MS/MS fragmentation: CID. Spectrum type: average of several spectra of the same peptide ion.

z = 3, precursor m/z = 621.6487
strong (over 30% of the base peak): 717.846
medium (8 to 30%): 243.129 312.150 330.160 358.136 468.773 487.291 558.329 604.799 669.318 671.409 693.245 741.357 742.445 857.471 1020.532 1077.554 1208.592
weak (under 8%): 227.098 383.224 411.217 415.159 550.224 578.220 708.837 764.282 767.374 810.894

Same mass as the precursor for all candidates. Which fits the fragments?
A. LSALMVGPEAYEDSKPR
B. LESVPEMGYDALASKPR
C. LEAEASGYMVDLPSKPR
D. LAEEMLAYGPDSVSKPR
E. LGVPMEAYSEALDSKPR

Answer: B, LESVPEMGYDALASKPR.

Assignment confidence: confident
Ion assignments:
487.291 → y4
558.329 → y5
671.409 → y6
742.445 → y7
857.471 → y8
1020.532 → y9
1077.554 → y10
1208.592 → y11
604.799 → y11²⁺
669.318 → y12²⁺
717.846 → y13²⁺
767.374 → y14²⁺
810.894 → y15²⁺
243.129 → b2
330.160 → b3
708.837 → y13-H2O²⁺
312.150 → b3-H2O
411.217 → b4-H2O
227.098 → internal PE
358.136 → internal PEM
415.159 → internal PEMG
578.220 → internal PEMGY
693.245 → internal PEMGYD